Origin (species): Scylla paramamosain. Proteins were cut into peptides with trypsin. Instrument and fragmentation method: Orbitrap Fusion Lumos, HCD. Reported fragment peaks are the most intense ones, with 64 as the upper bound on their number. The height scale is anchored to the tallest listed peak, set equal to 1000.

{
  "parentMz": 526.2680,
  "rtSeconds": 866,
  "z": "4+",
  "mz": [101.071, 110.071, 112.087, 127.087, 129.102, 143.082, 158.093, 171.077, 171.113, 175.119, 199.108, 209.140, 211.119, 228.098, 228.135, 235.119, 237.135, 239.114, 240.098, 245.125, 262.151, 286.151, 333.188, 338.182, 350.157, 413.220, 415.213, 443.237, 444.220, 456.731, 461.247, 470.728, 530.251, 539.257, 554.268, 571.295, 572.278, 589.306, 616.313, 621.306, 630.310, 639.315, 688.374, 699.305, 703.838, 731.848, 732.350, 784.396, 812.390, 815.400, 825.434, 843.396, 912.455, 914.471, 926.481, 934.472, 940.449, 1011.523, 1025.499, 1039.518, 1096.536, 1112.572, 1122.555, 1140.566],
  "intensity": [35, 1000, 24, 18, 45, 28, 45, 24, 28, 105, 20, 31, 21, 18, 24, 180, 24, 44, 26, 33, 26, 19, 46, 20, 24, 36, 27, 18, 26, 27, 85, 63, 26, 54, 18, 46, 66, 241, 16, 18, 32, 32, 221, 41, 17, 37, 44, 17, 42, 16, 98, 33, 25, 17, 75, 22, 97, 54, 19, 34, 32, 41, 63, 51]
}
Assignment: HPTNDRDLQVTHVQQASR
Match probability: 99%
Share of listed intensity explained: 74%
Backbone bonds with an ion: 10 of 17
Protein's organism: Scylla paramamosain
Stretches of unproven order: H1-P2, T3-Q9
Fragment matches:
* 175.12 = y1
* 262.15 = y2
* 333.19 = y3
* 461.25 = y4
* 589.31 = y5
* 688.37 = y6
* 825.43 = y7
* 413.22 = y7^2+
* 926.48 = y8
* 934.47 = y16^2+
* 235.12 = b2
* 539.26 = b9^2+
* 639.32 = b11^2+
* 158.09 = y1-NH3
* 245.13 = y2-NH3
* 443.24 = y4-H2O
* 444.22 = y4-NH3
* 571.30 = y5-H2O
* 572.28 = y5-NH3
* 286.15 = y5-H2O^2+
* 530.25 = b9-H2O^2+
* 630.31 = b11-H2O^2+
* 171.11 = int. PT-CO
* 199.11 = int. PT
* 209.14 = int. HV-CO
* 211.12 = int. TH-CO
* 228.14 = int. QV
* 237.14 = int. HV
* 239.11 = int. TH
* 338.18 = int. VTH
* 699.31 = int. PTNDRD
* 101.07 = Q immonium
* 110.07 = H immonium
* 112.09 = R-NH3 immonium